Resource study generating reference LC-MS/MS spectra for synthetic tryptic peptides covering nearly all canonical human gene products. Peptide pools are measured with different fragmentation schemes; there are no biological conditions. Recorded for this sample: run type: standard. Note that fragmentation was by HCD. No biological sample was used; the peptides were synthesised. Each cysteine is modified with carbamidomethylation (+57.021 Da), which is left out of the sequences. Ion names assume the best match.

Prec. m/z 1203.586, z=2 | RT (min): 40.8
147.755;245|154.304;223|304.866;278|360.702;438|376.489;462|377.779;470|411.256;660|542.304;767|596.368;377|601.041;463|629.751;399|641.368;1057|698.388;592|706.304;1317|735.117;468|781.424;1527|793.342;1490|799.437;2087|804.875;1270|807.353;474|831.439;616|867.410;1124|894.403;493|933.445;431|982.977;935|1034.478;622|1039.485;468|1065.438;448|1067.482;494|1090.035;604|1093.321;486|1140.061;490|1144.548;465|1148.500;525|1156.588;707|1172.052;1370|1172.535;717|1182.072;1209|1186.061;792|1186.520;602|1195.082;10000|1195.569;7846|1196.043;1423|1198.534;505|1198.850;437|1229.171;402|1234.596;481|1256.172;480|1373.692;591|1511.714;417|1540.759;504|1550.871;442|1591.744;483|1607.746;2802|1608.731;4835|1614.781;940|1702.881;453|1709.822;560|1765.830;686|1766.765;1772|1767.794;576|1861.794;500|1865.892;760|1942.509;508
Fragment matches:
867.41 y7
1607.75 y14
1765.83 y16
542.30 b5
641.37 b6
698.39 b7
799.44 b8
1865.89 b18
781.42 b8-H2O
1195.08 precursor-NH3++
411.26 int(PTLV)
Possible peptides:
1. MPTLVVGTPPTCLGDTPQPCHK	high
Intensity explained: 33%; Bond coverage: 6 of 21; Measured neutral mass: 2405.157 Da; Residues the ladder does not order: M1-V5, P9-D15, T16-Q18, P19-K22